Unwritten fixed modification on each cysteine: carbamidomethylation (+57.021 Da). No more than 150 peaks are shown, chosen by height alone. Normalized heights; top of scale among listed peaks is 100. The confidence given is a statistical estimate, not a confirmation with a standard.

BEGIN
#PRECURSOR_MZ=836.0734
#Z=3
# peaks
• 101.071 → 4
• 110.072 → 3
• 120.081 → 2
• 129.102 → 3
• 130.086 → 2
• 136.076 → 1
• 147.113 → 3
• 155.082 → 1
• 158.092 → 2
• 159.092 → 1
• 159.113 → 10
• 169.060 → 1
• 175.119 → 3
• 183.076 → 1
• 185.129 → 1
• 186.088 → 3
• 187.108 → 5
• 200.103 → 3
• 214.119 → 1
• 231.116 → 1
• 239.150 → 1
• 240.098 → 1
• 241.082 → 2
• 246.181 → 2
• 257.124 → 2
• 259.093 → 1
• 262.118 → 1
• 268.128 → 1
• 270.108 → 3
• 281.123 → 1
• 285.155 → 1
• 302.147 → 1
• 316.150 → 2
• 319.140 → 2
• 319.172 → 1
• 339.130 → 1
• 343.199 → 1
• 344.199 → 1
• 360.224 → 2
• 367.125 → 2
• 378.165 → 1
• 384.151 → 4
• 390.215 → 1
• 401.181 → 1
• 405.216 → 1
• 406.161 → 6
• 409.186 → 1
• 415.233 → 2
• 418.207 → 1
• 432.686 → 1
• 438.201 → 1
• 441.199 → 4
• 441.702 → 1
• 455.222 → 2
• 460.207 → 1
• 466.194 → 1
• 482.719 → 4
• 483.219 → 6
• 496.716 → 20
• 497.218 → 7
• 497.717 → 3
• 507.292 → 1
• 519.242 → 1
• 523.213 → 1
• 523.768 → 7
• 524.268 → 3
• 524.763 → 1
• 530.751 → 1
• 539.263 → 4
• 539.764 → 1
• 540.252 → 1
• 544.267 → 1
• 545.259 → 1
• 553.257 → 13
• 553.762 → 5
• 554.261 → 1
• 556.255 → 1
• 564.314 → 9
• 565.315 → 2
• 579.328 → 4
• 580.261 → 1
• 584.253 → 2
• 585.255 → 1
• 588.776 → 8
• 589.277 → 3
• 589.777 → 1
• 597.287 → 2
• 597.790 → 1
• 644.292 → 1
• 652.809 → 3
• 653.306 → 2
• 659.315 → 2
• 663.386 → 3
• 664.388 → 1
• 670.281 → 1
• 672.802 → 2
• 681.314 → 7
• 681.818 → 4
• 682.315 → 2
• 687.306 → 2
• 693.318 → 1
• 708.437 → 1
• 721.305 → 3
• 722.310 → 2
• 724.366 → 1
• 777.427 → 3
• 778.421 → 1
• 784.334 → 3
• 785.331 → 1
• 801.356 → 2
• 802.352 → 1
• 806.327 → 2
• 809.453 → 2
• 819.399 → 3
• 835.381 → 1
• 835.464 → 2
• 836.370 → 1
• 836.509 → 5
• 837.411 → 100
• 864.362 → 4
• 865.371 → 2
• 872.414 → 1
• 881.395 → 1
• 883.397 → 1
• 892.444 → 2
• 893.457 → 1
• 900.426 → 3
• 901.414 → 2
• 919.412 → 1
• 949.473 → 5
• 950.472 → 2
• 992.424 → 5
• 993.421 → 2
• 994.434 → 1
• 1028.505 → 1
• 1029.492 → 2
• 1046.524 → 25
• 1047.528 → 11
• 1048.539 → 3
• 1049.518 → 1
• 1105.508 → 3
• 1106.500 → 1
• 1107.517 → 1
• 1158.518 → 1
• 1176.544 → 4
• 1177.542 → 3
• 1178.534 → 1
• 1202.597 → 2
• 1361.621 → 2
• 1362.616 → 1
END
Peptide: SVEMHHE(me)QLAQGVPGDNVGFNVK
Confidence: 90%
Chemical formula: C108H168N32O35S | Calculated mass: 2505.2071 Da | Intensity explained: 57% | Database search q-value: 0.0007 | Protein's organism: Neurospora crassa | Precursor neutral mass: 2505.198 Da | Order taken from the database: S1-V2, M4-H5
Peak annotations:
| m/z | ion |
|---|---|
| 101.071 | Q immonium |
| 110.072 | H immonium |
| 120.081 | F immonium |
| 129.102 | y1-H2O |
| 130.086 | y1-NH3 |
| 147.113 | y1 |
| 155.082 | int(PG) |
| 158.092 | int(QG-CO) |
| 159.113 | a2 |
| 185.129 | int(LA) |
| 186.088 | int(QG) |
| 187.108 | b2 |
| 200.103 | int(AQ) |
| 214.119 | int(NV) |
| 246.181 | y2 |
| 257.124 | int(AQG) |
| 262.118 | int(FN) |
| 270.108 | int(PGD) |
| 281.123 | int(HE(me)) |
| 285.155 | int(QGV) |
| 316.150 | b3 |
| 319.140 | int(GFN) |
| 343.199 | y3-NH3 |
| 360.224 | y3 |
| 384.151 | int(PGDN) |
| 409.186 | int(HE(me)Q) |
| 418.207 | int(NVGF) |
| 432.686 | b7^2 |
| 483.219 | int(PGDNV) |
| 496.716 | b8^2 |
| 497.218 | int(VEMH) |
| 507.292 | y4 |
| 523.768 | y10^2 |
| 524.268 | y10^2 iso1 |
| 553.257 | b9^2 |
| 553.762 | b9^2 iso1 |
| 554.261 | b9^2 iso2 |
| 556.255 | a5 |
| 564.314 | y5 |
| 565.315 | y5 iso1 |
| 580.261 | b10-NH3^2 |
| 584.253 | b5 |
| 585.255 | b5 iso1 |
| 588.776 | b10^2 |
| 589.277 | b10^2 iso1 |
| 589.777 | b10^2 iso2 |
| 644.292 | b11-NH3^2 |
| 652.809 | b11^2 |
| 653.306 | b11^2 iso1 |
| 663.386 | y6 |
| 664.388 | y6 iso1 |
| 672.802 | b12-NH3^2 |
| 681.314 | b12^2 |
| 681.818 | b12^2 iso1 |
| 682.315 | b12^2 iso2 |
| 693.318 | a6 |
| 721.305 | b6 |
| 722.310 | b6 iso1 |
| 777.427 | y7 |
| 836.370 | a7 |
| 864.362 | b7 |
| 865.371 | b7 iso1 |
| 892.444 | y8 |
| 949.473 | y9 |
| 950.472 | y9 iso1 |
| 992.424 | b8 |
| 993.421 | b8 iso1 |
| 1028.505 | y10-H2O |
| 1029.492 | y10-NH3 |
| 1046.524 | y10 |
| 1047.528 | y10 iso1 |
| 1048.539 | y10 iso2 |
| 1105.508 | b9 |
| 1176.544 | b10 |
| 1177.542 | b10 iso1 |
| 1361.621 | b12 |
| 1362.616 | b12 iso1 |

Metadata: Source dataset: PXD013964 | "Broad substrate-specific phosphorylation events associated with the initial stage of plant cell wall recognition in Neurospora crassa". Sample origin: Neurospora crassa. Experimental condition: strain: FGSC 2489; genotype: wild type; medium: Vogel's salts, pre-grown on 2% sucrose; treatment: glucomannodextrins; dose: 2 mM; time: 2 minute. Proteins were proteolysed with trypsin. Recorded on Q Exactive.